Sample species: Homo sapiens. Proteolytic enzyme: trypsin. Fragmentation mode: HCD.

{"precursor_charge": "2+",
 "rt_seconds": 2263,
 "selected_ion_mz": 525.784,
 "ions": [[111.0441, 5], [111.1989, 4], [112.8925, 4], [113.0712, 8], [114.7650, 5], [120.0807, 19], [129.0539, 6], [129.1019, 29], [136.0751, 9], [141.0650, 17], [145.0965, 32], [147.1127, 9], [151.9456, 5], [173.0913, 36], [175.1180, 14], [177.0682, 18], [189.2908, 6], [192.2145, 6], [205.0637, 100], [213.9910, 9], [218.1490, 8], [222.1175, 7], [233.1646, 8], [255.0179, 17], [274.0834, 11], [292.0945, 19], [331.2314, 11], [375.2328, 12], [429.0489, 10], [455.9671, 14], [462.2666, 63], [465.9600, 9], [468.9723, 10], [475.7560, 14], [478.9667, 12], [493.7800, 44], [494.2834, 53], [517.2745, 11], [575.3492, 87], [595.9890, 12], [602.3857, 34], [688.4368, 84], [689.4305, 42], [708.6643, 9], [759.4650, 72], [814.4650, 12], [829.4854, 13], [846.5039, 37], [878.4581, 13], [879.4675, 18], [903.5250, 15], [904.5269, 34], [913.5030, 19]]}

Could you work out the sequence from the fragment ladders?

Given a precursor m/z of 525.784 and a charge of 2+, the neutral mass equals 1049.553 Da.

y series, C-terminal end first, starting from the mass of water plus a proton (19.018):
y1 175.1180: +156.1002 = R
y3 375.2328: +200.1148 = a gap, perhaps L/I + S, or T + V
y4 462.2666: +87.0338 = S
y5 575.3492: +113.0826 = L/I
y6 688.4368: +113.0876 = L/I
y7 759.4650: +71.0282 = A
y8 846.5039: +87.0389 = S
y9 903.5250: +57.0211 = G
Remainder from the last y ion to MH+: 147.04 = M(+15.99)

In the b series, reading runs from the N-terminus and begins at a proton (1.007):
b2 205.0637: +204.0564 = a gap, perhaps G + M(+15.99)
b3 292.0945: +87.0308 = S

That gives M(ox)GSALLS<200.1148>R; these steps do not settle the rest. L = Leu or Ile.

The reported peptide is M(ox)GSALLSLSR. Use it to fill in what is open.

LS accounts for the 200.1148 gap (calc. 200.116).
Total: 1049.554 Da calculated, 1049.553 Da from the precursor.

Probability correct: 0.99
Assignments: y1 at 175.1180 | y3 at 375.2328 | y4 at 462.2666 | y5 at 575.3492 | y6 at 688.4368 | y7 at 759.4650 | y8 at 846.5039 | y9 at 903.5250 | b2 at 205.0637 | b3 at 292.0945 | y8-17 at 829.4854 | b2-64 at 141.0650 | b3-18 at 274.0834 | a2 at 177.0682 | precursor-64^2 at 493.7800 | precursor-17^2 at 517.2745 | precursor-64^2 iso1 at 494.2834